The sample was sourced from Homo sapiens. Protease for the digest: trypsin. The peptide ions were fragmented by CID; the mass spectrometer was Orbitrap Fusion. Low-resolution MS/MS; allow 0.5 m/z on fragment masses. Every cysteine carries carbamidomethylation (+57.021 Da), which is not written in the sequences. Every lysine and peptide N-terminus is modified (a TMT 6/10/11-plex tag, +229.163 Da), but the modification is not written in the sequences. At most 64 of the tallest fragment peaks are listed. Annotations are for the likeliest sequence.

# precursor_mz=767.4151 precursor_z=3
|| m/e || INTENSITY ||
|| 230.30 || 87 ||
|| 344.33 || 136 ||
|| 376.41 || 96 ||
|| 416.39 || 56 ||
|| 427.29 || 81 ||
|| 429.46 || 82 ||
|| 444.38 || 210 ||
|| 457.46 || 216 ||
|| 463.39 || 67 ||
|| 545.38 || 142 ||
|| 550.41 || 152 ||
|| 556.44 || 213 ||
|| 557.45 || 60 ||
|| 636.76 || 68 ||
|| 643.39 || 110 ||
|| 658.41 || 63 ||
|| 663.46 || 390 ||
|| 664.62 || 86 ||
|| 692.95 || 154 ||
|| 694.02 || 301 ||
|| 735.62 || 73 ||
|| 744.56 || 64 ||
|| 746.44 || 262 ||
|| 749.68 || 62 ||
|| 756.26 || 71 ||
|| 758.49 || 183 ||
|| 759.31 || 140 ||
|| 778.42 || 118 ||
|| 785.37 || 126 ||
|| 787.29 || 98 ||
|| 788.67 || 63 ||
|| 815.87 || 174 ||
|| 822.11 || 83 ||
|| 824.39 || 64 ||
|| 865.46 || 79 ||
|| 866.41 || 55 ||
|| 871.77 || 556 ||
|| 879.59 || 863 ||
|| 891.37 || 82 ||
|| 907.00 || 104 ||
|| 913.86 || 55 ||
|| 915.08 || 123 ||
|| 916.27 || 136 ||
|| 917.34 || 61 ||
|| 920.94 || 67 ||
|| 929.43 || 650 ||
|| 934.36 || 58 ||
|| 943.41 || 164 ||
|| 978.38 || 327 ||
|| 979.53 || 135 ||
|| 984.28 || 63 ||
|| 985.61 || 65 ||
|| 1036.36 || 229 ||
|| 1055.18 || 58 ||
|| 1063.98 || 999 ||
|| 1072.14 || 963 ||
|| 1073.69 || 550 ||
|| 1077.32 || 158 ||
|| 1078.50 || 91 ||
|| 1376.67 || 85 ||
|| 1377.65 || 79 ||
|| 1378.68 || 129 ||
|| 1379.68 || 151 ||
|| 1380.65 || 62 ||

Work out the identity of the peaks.
444.38: y4, 785.37: y7 +NQV, 636.76: y9^2+ +KE, 692.95: y10^2+ +L, 822.11: y12^2+ +EE, 943.41: y14^2+ +EI, 416.39: b1 +W, 545.38: b2 +E, 658.41: b3 +I, 787.29: b4 +E, 694.02: b7^2+ +ELK, 758.49: b8^2+ +E, 815.87: b9^2+ +N, 879.59: b10^2+ +Q, 929.43: b11^2+ +V, 1063.98: b14^2+ +PGD, 427.29: y4-NH3, 749.68: b8-H2O^2+

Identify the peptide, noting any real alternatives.
WEIEELKENQVPGDR - 99%